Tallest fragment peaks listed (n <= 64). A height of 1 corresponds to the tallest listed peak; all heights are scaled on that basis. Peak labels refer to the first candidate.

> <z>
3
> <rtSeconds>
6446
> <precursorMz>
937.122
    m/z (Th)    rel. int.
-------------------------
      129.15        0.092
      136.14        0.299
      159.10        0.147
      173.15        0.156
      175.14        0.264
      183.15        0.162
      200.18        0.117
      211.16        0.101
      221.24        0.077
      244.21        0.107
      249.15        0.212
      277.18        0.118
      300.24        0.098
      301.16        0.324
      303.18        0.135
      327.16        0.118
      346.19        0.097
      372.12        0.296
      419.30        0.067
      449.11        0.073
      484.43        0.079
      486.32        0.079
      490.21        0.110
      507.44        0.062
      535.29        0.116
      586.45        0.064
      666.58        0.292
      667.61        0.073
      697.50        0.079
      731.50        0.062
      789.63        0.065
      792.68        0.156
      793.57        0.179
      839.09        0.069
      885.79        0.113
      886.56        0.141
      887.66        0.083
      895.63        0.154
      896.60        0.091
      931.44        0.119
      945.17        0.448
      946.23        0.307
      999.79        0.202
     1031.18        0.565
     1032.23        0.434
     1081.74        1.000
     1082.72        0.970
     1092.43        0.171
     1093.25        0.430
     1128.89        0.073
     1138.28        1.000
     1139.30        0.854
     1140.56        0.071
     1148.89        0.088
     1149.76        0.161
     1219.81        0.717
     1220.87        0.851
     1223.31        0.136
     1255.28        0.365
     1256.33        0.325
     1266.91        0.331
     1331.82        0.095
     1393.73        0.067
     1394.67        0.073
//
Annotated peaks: y1 175.14, y10 1331.82, y10++ 666.58, y12++ 789.63, y13++ 839.09, y14++ 895.63, y15++ 945.17, y17++ 1031.18, y18++ 1081.74, y19++ 1138.28, y20++ 1219.81, y21++ 1255.28, b2 173.15, b3 301.16, b4 372.12, b5 535.29, y14-H2O++ 886.56, prec-H2O+++ 931.44, imm(Y) 136.14
Call: GDQAYLTGDVLVMDELGYLYFRDR
Match confidence: secure, 99%
Monoisotopic mass: 2808.3429 Da
Share of listed intensity explained: 43%
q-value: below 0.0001
Residues whose order the peaks leave open: G1-D2, G8-D9, M13-D14, E15-D23

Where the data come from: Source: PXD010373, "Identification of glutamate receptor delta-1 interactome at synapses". The sample was obtained from Mus musculus. Synaptic membranes from P15 brains; IP with anti-GluD1 or rabbit IgG cross-linked to protein G magnetic beads; on-bead trypsin/LysC digestion, C18 StageTip; nanoLC C18 50 cm, 100 min gradient; Orbitrap Fusion, HCD, ion trap MS/MS. Recorded for this sample: strain: Swiss; material: brain synaptic membrane fraction; time: postnatal day 15; extract: immunoprecipitation, on-bead tryptic digest. The proteins underwent trypsin digestion. Setup: Orbitrap Fusion Lumos, HCD. Fragment m/z values are accurate only to about 0.5.